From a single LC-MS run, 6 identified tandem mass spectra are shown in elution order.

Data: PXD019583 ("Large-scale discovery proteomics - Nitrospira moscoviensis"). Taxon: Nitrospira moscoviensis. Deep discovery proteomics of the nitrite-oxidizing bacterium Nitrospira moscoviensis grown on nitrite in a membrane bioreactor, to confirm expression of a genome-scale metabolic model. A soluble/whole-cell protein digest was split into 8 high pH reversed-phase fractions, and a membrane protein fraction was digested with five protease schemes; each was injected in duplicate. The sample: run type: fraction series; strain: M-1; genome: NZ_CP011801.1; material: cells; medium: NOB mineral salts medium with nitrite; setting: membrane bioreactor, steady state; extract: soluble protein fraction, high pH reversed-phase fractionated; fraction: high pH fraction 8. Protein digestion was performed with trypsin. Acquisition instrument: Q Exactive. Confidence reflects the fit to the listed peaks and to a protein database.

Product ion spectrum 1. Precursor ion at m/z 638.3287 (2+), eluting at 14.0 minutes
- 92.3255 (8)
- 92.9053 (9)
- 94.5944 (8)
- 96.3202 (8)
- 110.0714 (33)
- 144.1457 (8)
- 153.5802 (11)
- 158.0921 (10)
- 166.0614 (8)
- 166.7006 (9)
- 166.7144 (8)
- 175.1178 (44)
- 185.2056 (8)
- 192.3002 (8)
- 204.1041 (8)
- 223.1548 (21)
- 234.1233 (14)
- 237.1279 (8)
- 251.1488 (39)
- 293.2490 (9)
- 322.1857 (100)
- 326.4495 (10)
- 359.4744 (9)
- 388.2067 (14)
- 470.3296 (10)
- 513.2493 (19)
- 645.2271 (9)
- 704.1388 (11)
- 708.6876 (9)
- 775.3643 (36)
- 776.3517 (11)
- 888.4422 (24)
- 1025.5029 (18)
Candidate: LHHISNGGLGDR
Probability correct: 0.90
Competing matches: n/a
Formula: C53H86N20O17
Peak labels: [(110.0714, "immonium H"), (158.0921, "y(1)-NH3"), (175.1178, "y(1)"), (223.1548, "a(2)"), (251.1488, "b(2)"), (388.2067, "b(3)"), (775.3643, "y(8)"), (888.4422, "y(9)"), (1025.5029, "y(10)")]

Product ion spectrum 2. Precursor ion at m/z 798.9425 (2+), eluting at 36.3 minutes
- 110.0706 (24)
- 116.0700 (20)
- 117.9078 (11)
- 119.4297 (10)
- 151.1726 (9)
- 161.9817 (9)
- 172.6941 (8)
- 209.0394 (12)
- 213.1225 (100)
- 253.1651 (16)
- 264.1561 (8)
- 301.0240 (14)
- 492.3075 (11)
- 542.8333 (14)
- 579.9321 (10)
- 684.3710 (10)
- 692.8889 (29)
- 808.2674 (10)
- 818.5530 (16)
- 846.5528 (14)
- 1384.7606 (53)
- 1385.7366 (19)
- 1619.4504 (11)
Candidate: IRPAPVLVHTQGDPP
Probability correct: 0.90
Competing matches: n/a
Formula: C72H117N21O20
Peak labels: [(110.0706, "immonium H"), (116.0700, "y(1)"), (213.1225, "y(2)"), (253.1651, "b(2)-NH3"), (492.3075, "b(9)^2"), (542.8333, "b(10)^2"), (684.3710, "b(13)-NH3^2"), (692.8889, "b(13)^2"), (818.5530, "a(8)"), (846.5528, "b(8)"), (1384.7606, "b(13)")]

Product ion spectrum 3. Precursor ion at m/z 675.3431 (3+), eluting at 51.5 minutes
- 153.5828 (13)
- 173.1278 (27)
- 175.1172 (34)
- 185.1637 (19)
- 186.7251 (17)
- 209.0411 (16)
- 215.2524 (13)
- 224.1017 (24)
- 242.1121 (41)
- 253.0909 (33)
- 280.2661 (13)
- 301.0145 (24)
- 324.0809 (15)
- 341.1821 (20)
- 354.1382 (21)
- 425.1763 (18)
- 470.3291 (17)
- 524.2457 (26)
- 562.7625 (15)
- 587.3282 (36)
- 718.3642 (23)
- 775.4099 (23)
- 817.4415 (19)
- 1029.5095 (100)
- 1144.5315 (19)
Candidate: GTTVIVATHDPDVMAQVNR
Probability correct: 0.90
Competing matches: n/a
Formula: C85H142N26O29S
Peak labels: [(175.1172, "y(1)"), (242.1121, "b(3)-H2O"), (253.0909, "int. HD"), (341.1821, "b(4)-H2O"), (354.1382, "int. THD"), (425.1763, "int. ATHD"), (587.3282, "y(5)"), (718.3642, "y(6)"), (817.4415, "y(7)"), (1029.5095, "y(9)"), (1144.5315, "y(10)")]

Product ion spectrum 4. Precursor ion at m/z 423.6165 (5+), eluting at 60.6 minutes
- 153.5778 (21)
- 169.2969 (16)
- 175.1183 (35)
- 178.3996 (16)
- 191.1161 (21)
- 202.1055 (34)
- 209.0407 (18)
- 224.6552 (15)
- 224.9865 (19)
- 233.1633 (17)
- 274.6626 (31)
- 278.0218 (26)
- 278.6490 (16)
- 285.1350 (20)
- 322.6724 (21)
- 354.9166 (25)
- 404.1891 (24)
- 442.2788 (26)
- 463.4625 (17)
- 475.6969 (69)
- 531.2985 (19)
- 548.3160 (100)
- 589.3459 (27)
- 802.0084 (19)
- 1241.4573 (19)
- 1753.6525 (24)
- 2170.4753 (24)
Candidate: HFEHFHDVEFIKPLYR
Probability correct: 0.90
Competing matches: n/a
Formula: C102H140N26O24
Peak labels: [(175.1183, "y(1)"), (274.6626, "y(4)^2"), (285.1350, "b(2)"), (475.6969, "b(7)^2"), (548.3160, "y(4)")]

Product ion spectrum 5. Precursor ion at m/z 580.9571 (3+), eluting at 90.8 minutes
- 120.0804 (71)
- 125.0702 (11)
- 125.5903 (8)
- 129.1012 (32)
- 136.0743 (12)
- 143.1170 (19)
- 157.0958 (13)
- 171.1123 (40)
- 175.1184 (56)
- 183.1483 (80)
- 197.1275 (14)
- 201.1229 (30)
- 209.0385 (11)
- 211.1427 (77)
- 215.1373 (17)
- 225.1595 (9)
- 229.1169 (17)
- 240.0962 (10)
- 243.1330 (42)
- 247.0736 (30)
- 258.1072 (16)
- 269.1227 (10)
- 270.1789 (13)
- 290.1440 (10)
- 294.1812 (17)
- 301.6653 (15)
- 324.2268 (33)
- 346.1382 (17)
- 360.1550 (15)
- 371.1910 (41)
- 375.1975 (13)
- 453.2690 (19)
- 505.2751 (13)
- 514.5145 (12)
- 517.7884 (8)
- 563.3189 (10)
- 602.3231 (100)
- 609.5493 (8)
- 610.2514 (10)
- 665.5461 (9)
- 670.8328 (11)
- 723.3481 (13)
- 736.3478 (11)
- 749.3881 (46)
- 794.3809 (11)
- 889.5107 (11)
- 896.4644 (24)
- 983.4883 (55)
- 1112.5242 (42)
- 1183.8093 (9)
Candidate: IGVMDLESFFPSKDR
Probability correct: 0.99
Competing matches: n/a
Formula: C78H121N19O24S
Peak labels: [(120.0804, "immonium F"), (129.1012, "int. GV-CO"), (143.1170, "a(2)"), (157.0958, "int. GV"), (171.1123, "b(2)"), (175.1184, "y(1)"), (201.1229, "int. DL-CO"), (215.1373, "int. LE-CO"), (229.1169, "int. DL"), (243.1330, "int. LE"), (247.0736, "int. MD"), (270.1789, "b(3)"), (290.1440, "y(2)"), (301.6653, "y(5)^2"), (360.1550, "int. MDL"), (375.1975, "y(6)^2"), (505.2751, "y(4)"), (602.3231, "y(5)"), (670.8328, "y(11)^2"), (736.3478, "y(12)^2"), (749.3881, "y(6)"), (896.4644, "y(7)"), (983.4883, "y(8)"), (1112.5242, "y(9)")]

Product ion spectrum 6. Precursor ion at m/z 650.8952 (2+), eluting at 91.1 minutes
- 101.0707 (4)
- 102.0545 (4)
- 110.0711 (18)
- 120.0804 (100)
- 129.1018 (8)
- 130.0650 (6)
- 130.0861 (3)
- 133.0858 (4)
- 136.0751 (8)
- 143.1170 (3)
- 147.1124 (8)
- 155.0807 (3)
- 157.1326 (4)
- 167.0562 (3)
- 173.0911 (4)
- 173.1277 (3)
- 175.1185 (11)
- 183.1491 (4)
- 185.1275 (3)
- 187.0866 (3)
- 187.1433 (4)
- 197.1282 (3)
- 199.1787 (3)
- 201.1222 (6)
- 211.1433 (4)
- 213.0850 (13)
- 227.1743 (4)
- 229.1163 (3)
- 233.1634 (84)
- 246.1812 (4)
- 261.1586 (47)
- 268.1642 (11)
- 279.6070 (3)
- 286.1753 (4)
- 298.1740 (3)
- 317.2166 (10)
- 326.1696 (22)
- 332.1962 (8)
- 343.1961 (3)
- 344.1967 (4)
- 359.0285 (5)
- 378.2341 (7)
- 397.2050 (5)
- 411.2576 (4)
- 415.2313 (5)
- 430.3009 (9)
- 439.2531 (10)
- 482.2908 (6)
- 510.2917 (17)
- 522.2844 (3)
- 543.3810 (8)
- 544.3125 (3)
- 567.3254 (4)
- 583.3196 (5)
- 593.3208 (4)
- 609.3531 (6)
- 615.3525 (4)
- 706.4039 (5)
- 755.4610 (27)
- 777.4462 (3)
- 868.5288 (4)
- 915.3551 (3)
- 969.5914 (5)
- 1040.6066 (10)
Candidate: FLATLPDILAVK
Probability correct: 0.99
Competing matches: n/a
Formula: C63H105N13O16
Peak labels: [(120.0804, "immonium F"), (129.1018, "y(1)-H2O"), (130.0861, "y(1)-NH3"), (147.1124, "y(1)"), (155.0807, "int. AT-H2O"), (157.1326, "int. LA-CO"), (173.0911, "int. AT"), (183.1491, "int. LP-CO"), (185.1275, "int. LA"), (199.1787, "int. IL-CO"), (201.1222, "int. DI-CO"), (211.1433, "int. LP"), (213.0850, "int. PD"), (227.1743, "int. IL"), (229.1163, "int. DI"), (233.1634, "a(2)"), (246.1812, "y(2)"), (261.1586, "b(2)"), (268.1642, "int. LAT-H2O"), (286.1753, "int. LAT"), (317.2166, "y(3)"), (326.1696, "int. LPD"), (332.1962, "b(3)"), (378.2341, "y(7)^2"), (415.2313, "b(4)-H2O"), (430.3009, "y(4)"), (439.2531, "int. LPDI"), (510.2917, "int. PDILA"), (543.3810, "y(5)"), (609.3531, "int. PDILAV"), (755.4610, "y(7)"), (969.5914, "y(9)")]